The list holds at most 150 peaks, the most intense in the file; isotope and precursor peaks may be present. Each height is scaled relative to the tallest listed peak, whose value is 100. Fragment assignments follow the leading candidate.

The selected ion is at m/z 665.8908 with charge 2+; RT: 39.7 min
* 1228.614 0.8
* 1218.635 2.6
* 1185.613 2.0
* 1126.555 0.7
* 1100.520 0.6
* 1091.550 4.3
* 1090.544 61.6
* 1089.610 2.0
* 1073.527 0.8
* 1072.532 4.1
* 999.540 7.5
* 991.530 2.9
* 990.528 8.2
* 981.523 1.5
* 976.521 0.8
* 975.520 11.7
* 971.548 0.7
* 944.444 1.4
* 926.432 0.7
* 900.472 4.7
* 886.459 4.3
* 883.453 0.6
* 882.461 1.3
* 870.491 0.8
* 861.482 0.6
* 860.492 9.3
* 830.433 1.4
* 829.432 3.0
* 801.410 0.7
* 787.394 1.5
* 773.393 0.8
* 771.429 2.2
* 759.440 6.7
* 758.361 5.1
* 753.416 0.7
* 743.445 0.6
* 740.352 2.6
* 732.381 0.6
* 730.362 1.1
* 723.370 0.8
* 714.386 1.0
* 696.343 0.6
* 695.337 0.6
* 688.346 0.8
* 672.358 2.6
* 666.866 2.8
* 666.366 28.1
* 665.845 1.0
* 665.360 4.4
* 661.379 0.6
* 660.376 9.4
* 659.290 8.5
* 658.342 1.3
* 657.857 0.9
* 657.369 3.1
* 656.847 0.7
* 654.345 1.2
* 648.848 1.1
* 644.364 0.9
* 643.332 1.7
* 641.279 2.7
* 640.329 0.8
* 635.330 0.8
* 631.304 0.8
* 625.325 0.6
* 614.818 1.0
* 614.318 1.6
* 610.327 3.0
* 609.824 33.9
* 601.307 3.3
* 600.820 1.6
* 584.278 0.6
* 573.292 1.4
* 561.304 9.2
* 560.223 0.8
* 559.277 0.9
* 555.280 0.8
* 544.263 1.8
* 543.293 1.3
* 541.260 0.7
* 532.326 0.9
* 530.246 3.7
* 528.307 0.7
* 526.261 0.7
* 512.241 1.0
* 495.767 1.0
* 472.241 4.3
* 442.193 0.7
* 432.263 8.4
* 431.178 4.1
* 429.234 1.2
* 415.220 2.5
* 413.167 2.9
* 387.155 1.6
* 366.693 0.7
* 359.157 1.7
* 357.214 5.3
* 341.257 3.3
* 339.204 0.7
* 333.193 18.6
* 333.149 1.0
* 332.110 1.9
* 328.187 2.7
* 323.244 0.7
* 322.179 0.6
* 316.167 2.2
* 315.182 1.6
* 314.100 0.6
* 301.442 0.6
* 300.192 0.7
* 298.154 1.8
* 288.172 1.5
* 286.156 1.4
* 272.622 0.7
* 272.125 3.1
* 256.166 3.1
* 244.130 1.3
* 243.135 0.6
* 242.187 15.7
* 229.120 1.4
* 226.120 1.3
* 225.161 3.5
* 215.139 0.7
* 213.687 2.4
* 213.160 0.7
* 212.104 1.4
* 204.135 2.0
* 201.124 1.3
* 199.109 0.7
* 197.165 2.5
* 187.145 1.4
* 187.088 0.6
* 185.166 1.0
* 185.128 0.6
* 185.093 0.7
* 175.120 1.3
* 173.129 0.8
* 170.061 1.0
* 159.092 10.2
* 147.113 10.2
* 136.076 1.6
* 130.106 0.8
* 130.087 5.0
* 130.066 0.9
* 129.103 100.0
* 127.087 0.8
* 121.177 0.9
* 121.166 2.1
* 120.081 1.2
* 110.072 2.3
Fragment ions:
ion	m/z
y1-H2O	129.103
b2	242.187
y1	147.113
y9	990.528
y1-NH3	130.087
b2-NH3	225.161
b3	341.257
y9 13C	991.530
immonium Y	136.076
y2-NH3	201.124
y9²⁺	495.767
y6	723.370
y1-H2O 13C	130.106
b3-H2O	323.244
y3-NH3	300.192
Peptide: IKVPGIYDQVAK
Posterior probability: 85%
Modifications: none
Elemental formula: C62H103N15O17
Mass error: +1.1 ppm
Intensity explained: 27%
Bonds covered: 4 of 11
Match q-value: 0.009
Species: Danio rerio
Observed mass: 1329.767 Da
Order not fixed by the main ion series: I1-K2, P4-I6, Y7-A11
Another precursor seems to contribute: LKDDTVVEVWK/2 at m/z 666.36, with y2 333.193, b3 357.214, y3 432.263, b4 472.241, y4 561.304, b5 573.292, y5 660.376, b6 672.358, y6 759.440, b7 771.429, y7 860.492, b8 900.472, y8 975.520, b9 999.540, y9 1090.544, b10 1185.613, y10 1218.635

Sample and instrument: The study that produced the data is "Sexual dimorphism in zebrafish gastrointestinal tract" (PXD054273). The sample is from Danio rerio. Digest: trypsin. Spectra from Q Exactive HF, fragmentation method HCD.